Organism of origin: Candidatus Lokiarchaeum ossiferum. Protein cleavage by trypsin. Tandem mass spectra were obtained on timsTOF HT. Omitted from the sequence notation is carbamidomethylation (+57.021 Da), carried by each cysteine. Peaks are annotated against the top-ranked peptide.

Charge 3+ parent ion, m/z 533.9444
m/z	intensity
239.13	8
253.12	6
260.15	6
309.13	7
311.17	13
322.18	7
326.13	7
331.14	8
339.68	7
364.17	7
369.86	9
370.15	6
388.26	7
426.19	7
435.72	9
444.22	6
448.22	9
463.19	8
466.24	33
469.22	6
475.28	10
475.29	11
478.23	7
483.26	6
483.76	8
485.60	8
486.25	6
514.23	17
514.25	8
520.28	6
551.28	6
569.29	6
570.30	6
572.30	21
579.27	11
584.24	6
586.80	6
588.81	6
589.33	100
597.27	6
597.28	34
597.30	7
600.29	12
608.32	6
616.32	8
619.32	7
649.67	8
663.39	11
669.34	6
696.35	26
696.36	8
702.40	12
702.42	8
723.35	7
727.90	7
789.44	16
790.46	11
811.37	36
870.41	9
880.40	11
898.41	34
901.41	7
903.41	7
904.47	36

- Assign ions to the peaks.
  388.26 [y(3)], 475.29 [y(4)], 589.33 [y(5)], 702.42 [y(6)], 789.44 [y(7)], 904.47 [y(8)], 466.24 [b(4)], 597.28 [b(5)], 696.35 [b(6)], 811.37 [b(7)], 898.41 [b(8)], 572.30 [y(5)-NH3], 444.22 [y(8)-NH3++], 448.22 [b(4)-H2O], 579.27 [b(5)-H2O], 339.68 [b(6)-H2O++], 880.40 [b(8)-H2O], 569.29 [a(5)], 870.41 [a(8)], 370.15 [int HTM]

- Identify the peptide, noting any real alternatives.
  NLHTMVDSLNSQLK - confident, 99%

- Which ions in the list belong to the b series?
  b4, b5, b6, b7 and b8.